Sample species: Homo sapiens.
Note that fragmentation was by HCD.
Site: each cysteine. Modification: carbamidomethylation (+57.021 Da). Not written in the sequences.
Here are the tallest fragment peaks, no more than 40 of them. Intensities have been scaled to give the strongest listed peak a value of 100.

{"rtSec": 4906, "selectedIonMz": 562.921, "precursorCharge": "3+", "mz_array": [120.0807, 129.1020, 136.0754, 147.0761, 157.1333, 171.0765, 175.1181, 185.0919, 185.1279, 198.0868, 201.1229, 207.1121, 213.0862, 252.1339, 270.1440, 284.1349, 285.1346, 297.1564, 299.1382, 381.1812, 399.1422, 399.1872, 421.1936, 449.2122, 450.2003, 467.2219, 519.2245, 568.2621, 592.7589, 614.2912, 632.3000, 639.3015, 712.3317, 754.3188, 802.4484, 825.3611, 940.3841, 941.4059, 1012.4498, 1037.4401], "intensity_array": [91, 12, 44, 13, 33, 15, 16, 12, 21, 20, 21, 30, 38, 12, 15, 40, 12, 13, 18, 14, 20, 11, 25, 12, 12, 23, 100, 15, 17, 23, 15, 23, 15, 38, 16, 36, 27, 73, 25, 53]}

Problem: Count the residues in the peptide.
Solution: 15 residues long.

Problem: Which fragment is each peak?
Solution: y1 147.0761; y2 284.1349; y3 421.1936; y4 568.2621; y5 639.3015; y6 754.3188; y7 825.3611; y8 940.3841; y9 1037.4401; y9++ 519.2245; y10++ 592.7589; b2-H2O 198.0868; b3-H2O 297.1564; b4-NH3 399.1872; b6-H2O 632.3000; internal PD-CO 185.0919; internal VT 201.1229; internal PD 213.0862; internal FH 285.1346; imm. F 120.0807

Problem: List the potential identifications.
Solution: QSVTSFPDADAFHHQ
Confidence: 0.99